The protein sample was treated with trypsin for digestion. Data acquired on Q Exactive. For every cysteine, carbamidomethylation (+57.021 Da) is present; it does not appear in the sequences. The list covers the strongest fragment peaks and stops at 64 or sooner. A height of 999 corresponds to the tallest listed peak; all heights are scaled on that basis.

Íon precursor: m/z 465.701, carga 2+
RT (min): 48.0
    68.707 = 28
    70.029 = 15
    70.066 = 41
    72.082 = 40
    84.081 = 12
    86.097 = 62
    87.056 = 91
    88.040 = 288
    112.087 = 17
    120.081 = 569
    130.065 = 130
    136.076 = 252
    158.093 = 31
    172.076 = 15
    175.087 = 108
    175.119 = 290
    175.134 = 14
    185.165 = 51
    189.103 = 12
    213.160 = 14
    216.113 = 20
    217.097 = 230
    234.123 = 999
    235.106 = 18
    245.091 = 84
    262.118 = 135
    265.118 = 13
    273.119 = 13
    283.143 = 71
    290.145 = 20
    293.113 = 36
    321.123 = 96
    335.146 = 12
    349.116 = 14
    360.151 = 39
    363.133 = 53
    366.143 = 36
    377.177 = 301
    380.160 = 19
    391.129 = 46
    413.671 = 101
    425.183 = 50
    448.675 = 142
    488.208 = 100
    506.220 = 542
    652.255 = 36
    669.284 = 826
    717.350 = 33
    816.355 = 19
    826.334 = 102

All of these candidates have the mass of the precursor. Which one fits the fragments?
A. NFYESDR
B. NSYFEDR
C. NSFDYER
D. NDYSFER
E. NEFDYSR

Best fit: A
b and y ions matched: 9 for A, 3 for B, 2 for C, 2 for D and 2 for E.

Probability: 0.99
Fragment ions: 175.12 y1, 290.15 y2, 377.18 y3, 506.22 y4, 669.28 y5, 335.15 y5^2, 816.36 y6, 262.12 b2, 425.18 b3, 158.09 y1-NH3, 273.12 y2-NH3, 360.15 y3-NH3, 488.21 y4-H2O, 652.26 y5-NH3, 245.09 b2-NH3, 87.06 a1, 234.12 a2, 265.12 internal YE-CO, 293.11 internal YE, 88.04 Imm-D, 112.09 Imm-R-NH3, 120.08 Imm-F, 136.08 Imm-Y